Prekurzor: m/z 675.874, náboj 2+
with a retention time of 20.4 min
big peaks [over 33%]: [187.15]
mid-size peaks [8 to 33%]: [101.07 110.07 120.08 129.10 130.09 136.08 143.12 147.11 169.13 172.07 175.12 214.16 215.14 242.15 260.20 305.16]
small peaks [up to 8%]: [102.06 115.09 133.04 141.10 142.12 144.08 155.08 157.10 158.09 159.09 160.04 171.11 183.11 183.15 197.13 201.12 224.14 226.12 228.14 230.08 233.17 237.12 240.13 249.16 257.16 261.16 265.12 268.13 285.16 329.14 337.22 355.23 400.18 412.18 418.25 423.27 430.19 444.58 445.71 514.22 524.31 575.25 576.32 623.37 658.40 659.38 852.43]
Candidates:
1) TINGLNDVTYIK (99%)
PTMs: none
Elemental formula: C60H99N15O20
Cleavages seen: 7 of 11
Protein: Uncharacterized protein (CSKR_112396, A0A8T1M4H8)
Protein's organism: Clonorchis sinensis
Stretches of unproven order: T1-I2, N3-L5, N6-D7
Assignments:
147.11 → y1
260.20 → y2
423.27 → y3
524.31 → y4
623.37 → y5
852.43 → y7
215.14 → b2
129.10 → y1-H2O
130.09 → y1-NH3
197.13 → b2-H2O
187.15 → a2
285.16 → internal ING
400.18 → internal GLND
430.19 → internal NDVT
136.08 → immonium Y

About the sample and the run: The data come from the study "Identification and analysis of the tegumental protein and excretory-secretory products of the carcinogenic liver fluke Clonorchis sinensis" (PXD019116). Species listed for the study: Rattus norvegicus and Clonorchis sinensis. The sample: time: adult stage. Cleaved with trypsin. Spectra from LTQ Orbitrap Elite.